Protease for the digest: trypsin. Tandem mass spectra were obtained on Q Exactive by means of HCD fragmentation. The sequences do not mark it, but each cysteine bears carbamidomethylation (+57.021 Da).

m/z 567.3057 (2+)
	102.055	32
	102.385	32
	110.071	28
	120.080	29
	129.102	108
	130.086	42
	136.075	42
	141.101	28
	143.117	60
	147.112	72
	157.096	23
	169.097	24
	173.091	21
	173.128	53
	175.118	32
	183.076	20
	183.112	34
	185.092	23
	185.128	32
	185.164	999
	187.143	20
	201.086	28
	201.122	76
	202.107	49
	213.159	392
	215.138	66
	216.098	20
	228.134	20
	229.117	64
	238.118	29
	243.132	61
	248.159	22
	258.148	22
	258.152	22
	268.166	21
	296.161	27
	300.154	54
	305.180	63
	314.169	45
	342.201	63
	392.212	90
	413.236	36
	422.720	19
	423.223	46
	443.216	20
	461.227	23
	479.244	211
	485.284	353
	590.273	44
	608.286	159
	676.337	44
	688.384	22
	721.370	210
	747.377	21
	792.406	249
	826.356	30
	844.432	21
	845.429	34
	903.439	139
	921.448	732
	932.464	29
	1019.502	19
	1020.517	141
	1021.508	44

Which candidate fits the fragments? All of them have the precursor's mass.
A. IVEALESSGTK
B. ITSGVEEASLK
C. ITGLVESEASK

Answer: A
How many b and y ions does each candidate match? 14 for A, 3 for B and 4 for C.

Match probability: 0.99
Fragment matches: 147.112 y1+, 248.159 y2+, 305.180 y3+, 392.212 y4+, 479.244 y5+, 608.286 y6+, 721.370 y7+, 792.406 y8+, 921.448 y9+, 461.227 y9++, 1020.517 y10+, 213.159 b2+, 342.201 b3+, 413.236 b4+, 129.102 y1-H2O+, 130.086 y1-NH3+, 590.273 y6-H2O+, 903.439 y9-H2O+, 185.164 a2+, 173.091 EA-CO internal, 183.076 EA-H2O internal, 185.128 AL internal, 201.086 EA internal, 201.122 VE-CO internal, 215.138 LE-CO internal, 229.117 VE internal, 243.132 LE internal, 296.161 EAL-H2O internal, 300.154 VEA internal, 314.169 EAL internal, 102.055 imm. E